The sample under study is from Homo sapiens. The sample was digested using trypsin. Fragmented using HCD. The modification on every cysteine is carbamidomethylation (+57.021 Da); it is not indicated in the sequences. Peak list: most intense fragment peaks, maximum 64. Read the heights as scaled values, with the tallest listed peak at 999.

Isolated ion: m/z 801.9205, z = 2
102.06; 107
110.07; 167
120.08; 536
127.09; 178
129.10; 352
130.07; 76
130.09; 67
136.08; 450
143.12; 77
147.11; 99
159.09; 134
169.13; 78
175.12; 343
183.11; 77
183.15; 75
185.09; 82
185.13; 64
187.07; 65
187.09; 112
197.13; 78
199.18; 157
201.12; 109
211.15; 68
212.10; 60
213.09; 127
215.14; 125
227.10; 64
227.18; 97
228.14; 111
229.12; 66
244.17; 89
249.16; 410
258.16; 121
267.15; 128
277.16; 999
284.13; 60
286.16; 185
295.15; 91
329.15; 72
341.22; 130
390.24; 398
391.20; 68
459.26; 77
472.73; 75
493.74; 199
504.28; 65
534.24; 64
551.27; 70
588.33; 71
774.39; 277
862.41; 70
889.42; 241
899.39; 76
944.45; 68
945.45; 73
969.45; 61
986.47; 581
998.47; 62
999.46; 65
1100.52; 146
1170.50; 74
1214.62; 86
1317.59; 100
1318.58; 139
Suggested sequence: LYLINPN(deam)GEVQWR (almost certain)
Modifications: deamidation on N7
Formula: C74H111N19O21
Calculated mass: 1601.8202 Da
Explained intensity: 57%
Bond coverage: 8 of 12
Protein match: E3 ubiquitin-protein ligase TRIM56 (TRIM56, Q9BRZ2)
Residues: 570-582
Species: Homo sapiens
Observed mass: 1601.826 Da
Order taken from the database: L1-Y2, G8-E9, V10-W12
Interpreted peaks: 277.16 b2 | 986.47 y8 | 136.08 imm. Y | 249.16 a2 | 390.24 b3 | 175.12 y1 | 774.39 y6 | 889.42 y7 | 493.74 y8^2 | 199.18 internal LI-CO | 1100.52 y9 | 159.09 imm. W | 341.22 internal LIN | 213.09 internal PN(deam) | 228.14 internal IN | 201.12 internal EV-CO | 102.06 imm. E | 227.18 internal LI | 185.09 internal PN(deam)-CO | 588.33 y4 | 229.12 internal EV | 504.28 internal YLIN | 187.07 internal GE | 969.45 y8-NH3 | 212.10 internal NP